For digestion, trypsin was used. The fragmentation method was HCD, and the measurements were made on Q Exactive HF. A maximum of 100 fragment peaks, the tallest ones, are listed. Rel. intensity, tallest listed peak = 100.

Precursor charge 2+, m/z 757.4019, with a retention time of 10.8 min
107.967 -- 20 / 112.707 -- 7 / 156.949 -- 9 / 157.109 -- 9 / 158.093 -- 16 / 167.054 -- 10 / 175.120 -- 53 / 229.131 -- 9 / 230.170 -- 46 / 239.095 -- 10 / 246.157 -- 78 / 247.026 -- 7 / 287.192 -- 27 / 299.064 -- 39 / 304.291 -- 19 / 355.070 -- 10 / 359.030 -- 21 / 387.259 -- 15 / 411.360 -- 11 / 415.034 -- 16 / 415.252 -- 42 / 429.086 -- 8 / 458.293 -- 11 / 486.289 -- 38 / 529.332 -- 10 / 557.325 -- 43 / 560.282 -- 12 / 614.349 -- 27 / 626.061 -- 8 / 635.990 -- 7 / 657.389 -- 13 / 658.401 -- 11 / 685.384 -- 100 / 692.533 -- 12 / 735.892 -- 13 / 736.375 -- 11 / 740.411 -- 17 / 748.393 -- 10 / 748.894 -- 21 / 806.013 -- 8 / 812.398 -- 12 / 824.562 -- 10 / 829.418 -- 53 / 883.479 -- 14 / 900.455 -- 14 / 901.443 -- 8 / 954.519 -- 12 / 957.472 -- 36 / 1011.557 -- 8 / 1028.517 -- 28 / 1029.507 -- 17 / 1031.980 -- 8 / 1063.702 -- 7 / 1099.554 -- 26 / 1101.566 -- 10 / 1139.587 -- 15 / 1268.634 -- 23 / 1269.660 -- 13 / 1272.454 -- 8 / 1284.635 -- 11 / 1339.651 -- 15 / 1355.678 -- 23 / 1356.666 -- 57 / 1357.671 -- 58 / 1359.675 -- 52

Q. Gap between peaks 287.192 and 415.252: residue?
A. The two peaks differ by 128.060; this matches glutamine (Q), residue mass 128.059.

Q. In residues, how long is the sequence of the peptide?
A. The peptide has 14 residues.

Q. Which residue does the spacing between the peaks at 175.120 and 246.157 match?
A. Difference 71.037, in line with alanine (A) (residue mass 71.037).

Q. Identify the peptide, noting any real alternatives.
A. [TMT6plex]-GQAAGAPTAGQEAR
Estimated confidence: 99%

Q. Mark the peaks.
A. {"y1-18": 157.109, "y1-17": 158.093, "y1": 175.120, "y2-17": 229.131, "tag ion": 230.170, "y2": 246.157, "b1": 287.192, "a2": 387.259, "b2": 415.252, "a3": 458.293, "b3": 486.289, "a4": 529.332, "b4": 557.325, "y5": 560.282, "b5": 614.349, "a6": 657.389, "b6": 685.384, "prec-18^2": 748.393, "prec-17^2": 748.894, "y8-17": 812.398, "y8": 829.418, "b8": 883.479, "y9": 900.455, "b9": 954.519, "y10": 957.472, "b10": 1011.557, "y11": 1028.517, "y12": 1099.554, "b11": 1139.587, "b12": 1268.634}

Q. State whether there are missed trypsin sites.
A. None.

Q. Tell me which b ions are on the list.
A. b1, b2, b3, b4, b5, b6, b8, b9, b10, b11 and b12.

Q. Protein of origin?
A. POP1 homolog, ribonuclease P/MRP subunit (Pop1, D4AE75), residues 950 to 963.

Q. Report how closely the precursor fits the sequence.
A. Computed m/z 757.3997, giving +3.0 ppm error.